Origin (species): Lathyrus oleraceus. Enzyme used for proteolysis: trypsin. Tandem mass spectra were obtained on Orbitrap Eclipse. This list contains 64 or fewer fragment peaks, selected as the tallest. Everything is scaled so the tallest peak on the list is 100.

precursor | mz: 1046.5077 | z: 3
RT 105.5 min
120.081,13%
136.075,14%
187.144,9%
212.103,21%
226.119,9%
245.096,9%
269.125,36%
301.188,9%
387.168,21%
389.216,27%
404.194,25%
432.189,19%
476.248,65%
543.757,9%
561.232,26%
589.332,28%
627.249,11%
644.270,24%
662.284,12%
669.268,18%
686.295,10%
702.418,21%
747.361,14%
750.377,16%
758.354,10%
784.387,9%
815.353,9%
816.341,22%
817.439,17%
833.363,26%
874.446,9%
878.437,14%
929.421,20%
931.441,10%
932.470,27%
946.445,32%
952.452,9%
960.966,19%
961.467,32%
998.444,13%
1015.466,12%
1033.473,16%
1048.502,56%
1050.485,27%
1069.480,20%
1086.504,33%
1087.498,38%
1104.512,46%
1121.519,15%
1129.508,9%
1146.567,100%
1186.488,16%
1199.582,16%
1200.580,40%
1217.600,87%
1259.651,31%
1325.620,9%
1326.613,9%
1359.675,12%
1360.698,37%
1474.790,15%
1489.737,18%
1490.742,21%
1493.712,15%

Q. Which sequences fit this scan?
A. QAYAHDFISALPNGYETLVDDDLLSGGQK
Estimated probability: 0.99
Not ruled out: -

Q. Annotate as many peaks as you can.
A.
  120.08 immonium F
  136.08 immonium Y
  212.10 internal PN
  269.13 internal PNG
  389.22 y4
  432.19 internal PNGY
  476.25 y5
  543.76 b10-H2O^2
  561.23 internal PNGYE
  589.33 y6
  662.28 internal PNGYET
  669.27 b6-NH3
  686.30 b6
  702.42 y7
  815.35 b7-H2O
  816.34 b7-NH3
  817.44 y8
  833.36 b7
  929.42 b8-NH3
  932.47 y9
  946.45 b8
  952.45 y18-NH3^2
  960.97 y18^2
  961.47 y18^2 13C
  1015.47 b9-H2O
  1033.47 b9
  1086.50 b10-H2O
  1087.50 b10-NH3
  1104.51 b10
  1146.57 y11
  1199.58 b11-H2O
  1200.58 b11-NH3
  1217.60 b11
  1259.65 y12
  1360.70 y13
  1489.74 y14
  1490.74 y14 13C

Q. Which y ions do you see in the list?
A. y4, y5, y6, y7, y8, y9, y11, y12, y13, y14 and y18.